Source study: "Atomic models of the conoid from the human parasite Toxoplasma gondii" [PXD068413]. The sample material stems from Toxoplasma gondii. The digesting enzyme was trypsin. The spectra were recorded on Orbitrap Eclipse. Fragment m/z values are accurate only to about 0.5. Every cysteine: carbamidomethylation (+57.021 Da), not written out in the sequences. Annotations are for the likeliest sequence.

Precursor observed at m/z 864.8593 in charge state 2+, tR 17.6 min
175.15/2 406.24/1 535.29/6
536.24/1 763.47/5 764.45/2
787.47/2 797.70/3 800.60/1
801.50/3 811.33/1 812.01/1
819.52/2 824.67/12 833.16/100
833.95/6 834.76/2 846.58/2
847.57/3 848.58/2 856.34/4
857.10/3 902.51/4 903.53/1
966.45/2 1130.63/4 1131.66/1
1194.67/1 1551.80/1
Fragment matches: 175.15 (y1) | 406.24 (y3) | 535.29 (y4) | 763.47 (y6) | 966.45 (b8) | 536.24 (y4 isotope) | 764.45 (y6 isotope)
Possible sequences: {"RM(+15.99)NSSCVDIDECAR": "90%"}
Elemental formula: C64H109N23O27S3; Calculated monoisotopic mass: 1727.7025 Da; Matched intensity: 10%; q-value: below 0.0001; Neutral mass: 1727.704 Da